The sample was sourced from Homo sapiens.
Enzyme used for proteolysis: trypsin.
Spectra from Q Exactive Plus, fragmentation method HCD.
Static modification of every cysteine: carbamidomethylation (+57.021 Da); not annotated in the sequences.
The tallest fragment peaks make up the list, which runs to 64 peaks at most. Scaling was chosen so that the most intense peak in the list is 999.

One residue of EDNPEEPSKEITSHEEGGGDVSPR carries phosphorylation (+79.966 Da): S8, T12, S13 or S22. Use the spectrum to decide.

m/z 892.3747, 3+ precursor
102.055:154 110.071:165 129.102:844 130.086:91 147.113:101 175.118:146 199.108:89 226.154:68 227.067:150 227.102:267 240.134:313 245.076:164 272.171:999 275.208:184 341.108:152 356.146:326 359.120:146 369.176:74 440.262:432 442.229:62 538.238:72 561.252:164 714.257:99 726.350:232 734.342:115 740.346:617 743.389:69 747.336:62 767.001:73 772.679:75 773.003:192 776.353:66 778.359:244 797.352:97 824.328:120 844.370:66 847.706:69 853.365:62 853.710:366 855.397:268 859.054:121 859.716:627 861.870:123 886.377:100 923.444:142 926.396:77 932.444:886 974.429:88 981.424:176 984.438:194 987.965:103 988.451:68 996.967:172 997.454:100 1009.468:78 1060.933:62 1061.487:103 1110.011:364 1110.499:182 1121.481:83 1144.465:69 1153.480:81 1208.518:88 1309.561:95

b14^2 at 797.352, y8 at 824.328 and b15^2 at 861.870 will fit S22 but will not fit S13. With the modification on S22 there is a fit to b14^2 at 797.352, y8 at 824.328 and b15^2 at 861.870; with it on T12 there is not. Judged by b14^2 at 797.352, y8 at 824.328 and b15^2 at 861.870, the fit is to S22 and not to S8. The residue carrying it is S22: EDNPEEPSKEITSHEEGGGDVS(ph)PR.

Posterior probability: 99%
Annotation:
ion	m/z
a1	102.055
immonium H	110.071
y1	175.118
PE-CO internal	199.108
b2-H2O	227.067
PE internal	227.102
b2	245.076
y2	272.171
b3-H2O	341.108
PEE internal	356.146
b3	359.120
y4-H3PO4	440.262
EPSK internal	442.229
y4	538.238
y11-H3PO4^2	561.252
b6	714.257
y8-H3PO4	726.350
y21^3	773.003
y15-H3PO4^2	776.353
b14^2	797.352
y8	824.328
b15-NH3^2	853.365
y9-H3PO4	855.397
precursor-H3PO4^3	859.716
b15^2	861.870
precursor-H2O^3	886.377
b16^2	926.396
y18-H3PO4^2	932.444
y18^2	981.424
y10-H3PO4	984.438
y19-H3PO4^2	996.967
b20-NH3^2	1060.933
y20-H3PO4^2	1061.487
y21-H3PO4^2	1110.011
b22-H3PO4^2	1153.480
y12-H3PO4	1208.518
y13-H3PO4	1309.561